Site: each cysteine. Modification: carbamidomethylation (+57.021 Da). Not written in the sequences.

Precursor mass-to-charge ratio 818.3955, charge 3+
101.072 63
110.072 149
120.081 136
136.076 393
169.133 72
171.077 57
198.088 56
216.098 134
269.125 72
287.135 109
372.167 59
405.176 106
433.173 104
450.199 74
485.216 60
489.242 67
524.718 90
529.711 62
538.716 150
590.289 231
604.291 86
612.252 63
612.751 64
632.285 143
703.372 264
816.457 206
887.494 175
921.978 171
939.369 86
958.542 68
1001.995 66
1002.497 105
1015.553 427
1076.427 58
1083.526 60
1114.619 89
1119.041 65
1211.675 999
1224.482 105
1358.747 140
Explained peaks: 101.072: imm Q | 110.072: imm H | 120.081: imm F | 136.076: imm Y | 287.135: y5-NH3++ | 372.167: internal SHF | 485.216: internal PYSH | 489.242: y4 | 590.289: y5 | 632.285: internal PYSHF | 703.372: y6 | 816.457: y7 | 887.494: y8 | 921.978: y17++ | 1001.995: y18++ | 1002.497: y18++ M+1 | 1015.553: y10 | 1083.526: y19++ | 1114.619: y11 | 1119.041: y20++ | 1211.675: y12 | 1358.747: y13
Candidate sequences: {"KSAYCPYSHFPVGAALLTQEGR with an M+1 precursor": 0.90}
Modifications: only the fixed ones | Calculated monoisotopic mass: 2451.2005 Da | Explained intensity: 73% | Bond coverage: 13 of 21 | Taxon: Homo sapiens | Observed mass: 2452.165 Da (M+1 peak)

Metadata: Derived from Homo sapiens. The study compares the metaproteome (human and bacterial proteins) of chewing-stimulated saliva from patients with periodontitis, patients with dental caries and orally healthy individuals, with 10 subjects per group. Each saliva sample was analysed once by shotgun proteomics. Protease: trypsin. The data were collected using HCD fragmentation.